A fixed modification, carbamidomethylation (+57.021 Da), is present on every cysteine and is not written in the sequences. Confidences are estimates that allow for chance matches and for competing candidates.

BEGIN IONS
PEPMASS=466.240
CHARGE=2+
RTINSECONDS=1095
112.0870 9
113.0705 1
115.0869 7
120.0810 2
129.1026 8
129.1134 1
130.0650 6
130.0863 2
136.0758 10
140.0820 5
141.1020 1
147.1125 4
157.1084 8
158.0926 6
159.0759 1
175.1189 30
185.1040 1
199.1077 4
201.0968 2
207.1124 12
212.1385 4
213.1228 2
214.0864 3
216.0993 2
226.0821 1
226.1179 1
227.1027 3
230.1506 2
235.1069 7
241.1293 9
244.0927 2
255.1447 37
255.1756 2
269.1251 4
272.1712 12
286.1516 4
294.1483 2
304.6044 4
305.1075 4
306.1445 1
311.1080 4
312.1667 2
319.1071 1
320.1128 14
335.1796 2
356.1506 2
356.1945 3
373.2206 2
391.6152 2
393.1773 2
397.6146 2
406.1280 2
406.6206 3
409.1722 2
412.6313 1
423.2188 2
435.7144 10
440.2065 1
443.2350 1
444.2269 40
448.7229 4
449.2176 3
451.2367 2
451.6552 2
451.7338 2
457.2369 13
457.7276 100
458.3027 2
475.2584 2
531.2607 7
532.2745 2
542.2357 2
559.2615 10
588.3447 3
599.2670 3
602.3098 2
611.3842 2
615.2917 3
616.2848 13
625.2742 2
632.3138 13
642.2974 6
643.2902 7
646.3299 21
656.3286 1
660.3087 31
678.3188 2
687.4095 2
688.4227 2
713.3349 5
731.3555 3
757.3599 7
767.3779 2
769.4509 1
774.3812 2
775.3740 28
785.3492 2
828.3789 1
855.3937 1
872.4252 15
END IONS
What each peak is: y_1 (175.1189), y_2 (272.1712), y_3 (373.2206), y_5 (646.3299), y_6 (775.3740), b_2 (286.1516), b_4 (559.2615), b_5 (660.3087), b_6 (757.3599), y_1-H2O (157.1084), y_1-NH3 (158.0926), y_2-NH3 (255.1447), y_3-NH3 (356.1945), b_2-NH3 (269.1251), b_4-NH3 (542.2357), b_5-H2O (642.2974), a_1 (129.1134), a_5 (632.3138), precursor-H2O(2+) (457.2369), precursor-NH3(2+) (457.7276), int(TP) (199.1077), R-NH3 immonium (112.0870)
Best hit: RESWTPR
Assignment confidence: fairly high
Modified residues: none
Monoisotopic mass: 930.4672 Da
Bond coverage: 5 of 6
Observed mass: 930.465 Da

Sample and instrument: Sample conditions: run type: standard. The fragmentation method was HCD. Source: synthetic peptides.